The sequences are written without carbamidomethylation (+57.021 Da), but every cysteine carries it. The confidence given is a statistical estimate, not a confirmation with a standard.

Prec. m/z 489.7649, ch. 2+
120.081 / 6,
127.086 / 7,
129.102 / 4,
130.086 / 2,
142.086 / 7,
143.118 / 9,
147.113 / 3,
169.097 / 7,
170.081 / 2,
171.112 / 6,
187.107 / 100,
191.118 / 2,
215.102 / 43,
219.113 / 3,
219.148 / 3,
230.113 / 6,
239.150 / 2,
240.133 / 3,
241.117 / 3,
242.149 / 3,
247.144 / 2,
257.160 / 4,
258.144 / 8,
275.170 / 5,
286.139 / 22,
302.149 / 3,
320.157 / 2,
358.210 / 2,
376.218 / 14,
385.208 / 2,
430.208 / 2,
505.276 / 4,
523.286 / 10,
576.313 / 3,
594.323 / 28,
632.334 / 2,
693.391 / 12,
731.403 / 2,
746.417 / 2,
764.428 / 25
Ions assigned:
y1 +K: 147.113
y2 +Q: 275.170
y3 +T: 376.218
y4 +F: 523.286
y5 +A: 594.323
y6 +V: 693.391
y7 +A: 764.428
b2 +DV: 215.102
b3 +A: 286.139
b4 +V: 385.208
y1-H2O: 129.102
y1-NH3: 130.086
y2-H2O: 257.160
y3-H2O: 358.210
y4-H2O: 505.276
y5-H2O: 576.313
y7-H2O: 746.417
a2: 187.107
a3: 258.144
int. VA-CO: 143.118
int. VA: 171.112
int. AF-CO: 191.118
int. AF: 219.113
int. TQ: 230.113
int. AVA: 242.149
int. AFT-H2O: 302.149
int. AFT: 320.157
Imm-F: 120.081
Putative IDs: {"DVAVAFTQK": "99%"}
Formula: C44H71N11O14
Calculated mass: 977.5182 Da
Precursor error: -3.0 ppm
Intensity explained: 89%
Protein match: Zinc finger protein 169 (ZNF169, Q14929)
Species: Homo sapiens
Neutral mass: 977.515 Da

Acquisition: Source organism: Homo sapiens. Proteolytic enzyme: trypsin. The data were collected using HCD fragmentation.